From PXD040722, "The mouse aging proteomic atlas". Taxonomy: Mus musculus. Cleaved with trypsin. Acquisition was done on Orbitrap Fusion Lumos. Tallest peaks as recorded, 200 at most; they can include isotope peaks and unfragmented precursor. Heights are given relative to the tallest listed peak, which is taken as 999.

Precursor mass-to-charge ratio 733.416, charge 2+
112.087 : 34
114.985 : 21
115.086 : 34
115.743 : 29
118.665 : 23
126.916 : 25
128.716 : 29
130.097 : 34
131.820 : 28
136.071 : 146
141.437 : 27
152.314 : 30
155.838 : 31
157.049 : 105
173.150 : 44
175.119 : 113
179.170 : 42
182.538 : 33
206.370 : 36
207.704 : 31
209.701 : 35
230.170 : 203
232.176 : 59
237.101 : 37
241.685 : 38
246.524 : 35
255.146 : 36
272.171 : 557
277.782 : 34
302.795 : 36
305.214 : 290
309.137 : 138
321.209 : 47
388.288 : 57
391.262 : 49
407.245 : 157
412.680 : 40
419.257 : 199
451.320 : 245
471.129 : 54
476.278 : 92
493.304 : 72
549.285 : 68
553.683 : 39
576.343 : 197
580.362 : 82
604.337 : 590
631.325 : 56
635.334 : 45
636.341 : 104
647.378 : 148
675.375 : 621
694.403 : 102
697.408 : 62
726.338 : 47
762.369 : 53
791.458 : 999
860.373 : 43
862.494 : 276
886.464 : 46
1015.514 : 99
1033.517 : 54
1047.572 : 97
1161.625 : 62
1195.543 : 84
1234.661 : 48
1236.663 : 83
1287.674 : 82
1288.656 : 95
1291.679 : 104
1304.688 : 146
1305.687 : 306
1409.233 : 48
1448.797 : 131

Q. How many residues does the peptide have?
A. It contains 8 residues.

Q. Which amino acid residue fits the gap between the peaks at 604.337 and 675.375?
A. That is a gap of 71.038, so it matches alanine (A) (residue mass 71.037).

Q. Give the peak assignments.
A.
451.32: y1
580.36: y2
694.40: y3
791.46: y4
862.49: y5
1047.57: y7
419.26: b1
476.28: b2
604.34: b3
675.38: b4
886.46: b6
1015.51: b7
391.26: a1
576.34: a3
647.38: a4
305.21: cleaved tag

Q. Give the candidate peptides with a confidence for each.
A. [TMTpro]-NGQAPNEK[TMTpro]
Chance of being right: 99%